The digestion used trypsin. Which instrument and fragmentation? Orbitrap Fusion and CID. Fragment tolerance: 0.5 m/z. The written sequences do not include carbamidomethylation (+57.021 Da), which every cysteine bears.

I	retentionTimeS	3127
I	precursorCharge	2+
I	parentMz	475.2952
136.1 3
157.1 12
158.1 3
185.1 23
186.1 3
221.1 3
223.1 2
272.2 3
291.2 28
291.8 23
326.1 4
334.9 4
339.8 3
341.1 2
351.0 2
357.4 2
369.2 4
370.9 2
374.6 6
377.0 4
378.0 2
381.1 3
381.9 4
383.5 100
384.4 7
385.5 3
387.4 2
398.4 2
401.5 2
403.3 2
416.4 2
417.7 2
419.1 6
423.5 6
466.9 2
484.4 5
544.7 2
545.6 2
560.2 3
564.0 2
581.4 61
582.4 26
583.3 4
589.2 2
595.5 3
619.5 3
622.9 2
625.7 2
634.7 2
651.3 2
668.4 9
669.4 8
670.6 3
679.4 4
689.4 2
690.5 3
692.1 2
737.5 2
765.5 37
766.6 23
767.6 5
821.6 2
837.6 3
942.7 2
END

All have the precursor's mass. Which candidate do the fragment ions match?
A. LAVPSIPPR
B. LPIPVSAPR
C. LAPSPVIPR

Answer: C
Counting the matched b and y ions gives 8 for A, 2 for B and 12 for C.

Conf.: 0.99
Assignments: a2+ or y1-H2O+ (157.1), b2+ (185.1), y2+ (272.2), y5++ (291.2), b4+ (369.2), y7++ (383.5), y4+ (484.4), y5+ (581.4), y5+ isotope (582.4), y6+ (668.4), y7+ (765.5), y7+ isotope (766.6)